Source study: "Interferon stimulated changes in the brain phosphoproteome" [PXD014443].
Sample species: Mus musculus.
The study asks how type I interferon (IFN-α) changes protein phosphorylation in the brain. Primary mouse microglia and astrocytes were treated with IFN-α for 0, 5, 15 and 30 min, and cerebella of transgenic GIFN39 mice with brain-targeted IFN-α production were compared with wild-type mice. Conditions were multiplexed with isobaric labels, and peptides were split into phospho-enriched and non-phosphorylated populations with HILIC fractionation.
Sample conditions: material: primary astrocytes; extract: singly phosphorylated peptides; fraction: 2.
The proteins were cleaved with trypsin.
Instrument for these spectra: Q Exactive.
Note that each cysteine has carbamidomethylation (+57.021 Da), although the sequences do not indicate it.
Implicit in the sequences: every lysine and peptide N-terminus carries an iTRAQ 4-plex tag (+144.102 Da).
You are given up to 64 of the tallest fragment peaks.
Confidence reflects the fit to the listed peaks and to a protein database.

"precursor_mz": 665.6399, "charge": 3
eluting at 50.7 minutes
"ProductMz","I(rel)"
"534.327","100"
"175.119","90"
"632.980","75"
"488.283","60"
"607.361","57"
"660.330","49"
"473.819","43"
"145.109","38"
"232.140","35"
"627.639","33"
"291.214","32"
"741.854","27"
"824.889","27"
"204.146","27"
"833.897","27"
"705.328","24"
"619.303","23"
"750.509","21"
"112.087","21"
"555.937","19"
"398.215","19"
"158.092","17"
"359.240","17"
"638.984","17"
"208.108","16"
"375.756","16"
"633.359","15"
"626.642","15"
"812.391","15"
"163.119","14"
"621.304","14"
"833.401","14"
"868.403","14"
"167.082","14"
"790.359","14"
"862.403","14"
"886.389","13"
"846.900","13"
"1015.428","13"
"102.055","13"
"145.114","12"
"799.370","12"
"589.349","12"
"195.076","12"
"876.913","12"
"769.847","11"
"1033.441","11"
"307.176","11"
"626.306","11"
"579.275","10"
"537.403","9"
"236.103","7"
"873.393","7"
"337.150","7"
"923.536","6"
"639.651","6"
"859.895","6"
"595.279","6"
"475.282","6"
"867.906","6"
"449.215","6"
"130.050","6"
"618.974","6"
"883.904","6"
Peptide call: SPS(+79.97)PGRREEDGDELAR (secure)
Modified residues: phosphorylation on S3 | Error: +0.1 ppm | Intensity explained: 47% | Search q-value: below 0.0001 | Source protein: Oxygen-dependent coproporphyrinogen-III oxidase, mitochondrial (Cpox, P36552) | Organism: Mus musculus
Fragment ions: 102.06 imm. E, 112.09 imm. R-NH3, 145.11 intact tag, 158.09 y1-NH3+, 175.12 y1+, 204.15 a1+, 232.14 b1+, 359.24 y3+, 398.22 b3-H3PO4+, 488.28 y4+, 595.28 y10++, 619.30 b10-H3PO4++, 632.98 parent-H3PO4+++, 660.33 y6+, 705.33 b12-H3PO4++, 741.85 y13-NH3++, 769.85 b13-H3PO4++, 833.40 y15-H3PO4++, 833.90 y15-H3PO4++ iso1, 886.39 y8-H2O+, 1015.43 y9-H2O+, 1033.44 y9+